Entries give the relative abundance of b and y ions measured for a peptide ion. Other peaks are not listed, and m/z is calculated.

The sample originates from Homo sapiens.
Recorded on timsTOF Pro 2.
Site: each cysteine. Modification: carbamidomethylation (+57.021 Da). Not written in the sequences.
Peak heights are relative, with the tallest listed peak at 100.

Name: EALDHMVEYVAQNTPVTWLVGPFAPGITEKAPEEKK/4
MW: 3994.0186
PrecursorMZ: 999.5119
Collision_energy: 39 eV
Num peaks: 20
544.740 38 b(9) 2+
663.867 79 y(12) 2+
697.297 15 b(6)
699.385 62 y(13) 2+
796.366 81 b(7)
801.367 15 b(14) 2+
821.446 35 y(15) 2+
849.957 41 y(16) 2+
899.491 60 y(17) 2+
925.408 72 b(8)
949.951 76 b(17) 2+
956.033 32 y(18) 2+
1088.472 16 b(9)
1099.596 31 y(20) 2+
1149.067 78 b(20) 2+
1149.131 16 y(21) 2+
1197.657 100 y(22) 2+
1258.577 31 b(11)
1305.202 72 y(24) 2+
1601.726 31 b(14)

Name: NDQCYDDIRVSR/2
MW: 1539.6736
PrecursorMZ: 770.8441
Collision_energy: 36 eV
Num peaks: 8
361.219 38 y(3)
517.320 100 y(4)
518.166 51 b(4)
630.405 38 y(5)
745.432 15 y(6)
796.257 47 b(6)
911.284 13 b(7)
1279.537 13 b(10)

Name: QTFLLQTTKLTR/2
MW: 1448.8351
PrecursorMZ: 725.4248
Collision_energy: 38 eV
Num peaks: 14
230.114 59 b(2)
276.167 28 y(2)
377.182 52 b(3)
389.251 31 y(3)
490.266 49 b(4)
517.346 22 y(4)
603.350 11 b(5)
618.393 24 y(5)
719.441 42 y(6)
847.500 100 y(7)
960.584 61 y(8)
1073.668 27 y(9)
1220.736 80 y(10)
1321.784 40 y(11)

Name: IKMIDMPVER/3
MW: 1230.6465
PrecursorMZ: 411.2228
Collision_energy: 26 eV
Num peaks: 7
242.186 50 b(2)
403.230 41 y(3)
486.311 52 b(4)
500.283 100 y(4)
631.323 46 y(5)
859.434 43 y(7)
990.475 39 y(8)

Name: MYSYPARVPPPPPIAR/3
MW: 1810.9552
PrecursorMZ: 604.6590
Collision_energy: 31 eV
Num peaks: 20
295.111 45 b(2)
374.229 47 y(7) 2+
382.143 22 b(3)
422.756 19 y(8) 2+
456.293 32 y(4)
533.263 42 b(9) 2+
550.340 31 y(10) 2+
553.346 42 y(5)
581.789 11 b(10) 2+
634.385 100 y(12) 2+
650.398 38 y(6)
715.917 65 y(13) 2+
747.451 32 y(7)
759.433 62 y(14) 2+
819.429 54 b(15) 2+
840.965 89 y(15) 2+
844.504 26 y(8)
869.397 10 b(7)
943.572 38 y(9)
968.466 41 b(8)

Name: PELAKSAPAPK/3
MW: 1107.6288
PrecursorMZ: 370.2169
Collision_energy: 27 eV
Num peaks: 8
242.150 32 y(5) 2+
244.166 43 y(2)
340.187 21 b(3)
349.198 100 b(7) 2+
411.224 27 b(4)
412.255 23 y(4)
570.325 8 y(6)
698.420 34 y(7)

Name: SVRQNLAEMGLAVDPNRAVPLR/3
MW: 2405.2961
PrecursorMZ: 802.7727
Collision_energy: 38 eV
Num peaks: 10
343.209 15 b(3)
461.783 100 y(8) 2+
543.772 16 b(10) 2+
685.366 11 b(13) 2+
689.402 19 y(13) 2+
754.922 18 y(14) 2+
819.443 8 y(15) 2+
898.474 12 b(8)
1116.599 5 b(21) 2+
1484.753 10 b(14)

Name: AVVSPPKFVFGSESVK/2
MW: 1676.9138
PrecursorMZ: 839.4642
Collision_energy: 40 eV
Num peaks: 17
270.181 100 b(3)
333.213 34 y(3)
357.213 69 b(4)
454.266 45 b(5)
462.256 37 y(4)
549.288 74 y(5)
606.309 40 y(6)
753.378 44 y(7)
826.482 44 b(8)
925.551 50 b(9)
1129.641 40 b(11)
1216.672 34 b(12)
1224.662 21 y(11)
1321.715 68 y(12)
1345.715 39 b(13)
1408.747 16 y(13)
1432.747 50 b(14)